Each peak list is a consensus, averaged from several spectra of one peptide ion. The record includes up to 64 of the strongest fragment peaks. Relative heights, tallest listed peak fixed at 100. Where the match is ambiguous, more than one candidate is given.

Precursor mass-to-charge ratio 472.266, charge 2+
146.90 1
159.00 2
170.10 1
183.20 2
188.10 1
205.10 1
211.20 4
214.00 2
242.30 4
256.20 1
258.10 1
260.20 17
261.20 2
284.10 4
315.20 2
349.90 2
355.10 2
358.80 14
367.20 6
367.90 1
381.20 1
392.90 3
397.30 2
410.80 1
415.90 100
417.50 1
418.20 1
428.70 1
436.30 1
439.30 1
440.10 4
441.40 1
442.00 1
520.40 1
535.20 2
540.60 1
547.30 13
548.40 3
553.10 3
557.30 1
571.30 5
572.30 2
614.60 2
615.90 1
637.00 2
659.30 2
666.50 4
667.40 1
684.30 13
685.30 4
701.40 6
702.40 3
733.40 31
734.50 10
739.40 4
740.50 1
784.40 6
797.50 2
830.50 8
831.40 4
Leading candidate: LPWASELK [98%]
Formula: C45H70N10O12
Calculated monoisotopic mass: 942.5175 Da
Bond coverage: 5 of 7
Peak annotations: 159.00 (imm. W), 183.20 (a2), 211.20 (b2), 260.20 (y2), 367.20 (y6++), 415.90 (y7++), 547.30 (y5), 548.40 (y5 isotope), 684.30 (b6), 685.30 (b6 isotope), 733.40 (y6), 734.50 (y6 isotope), 797.50 (b7), 830.50 (y7), 831.40 (y7 isotope)

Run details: The material is from Schizosaccharomyces pombe. The experiment used CID for fragmentation. Fragment masses are of low resolution, good to about 0.5 m/z.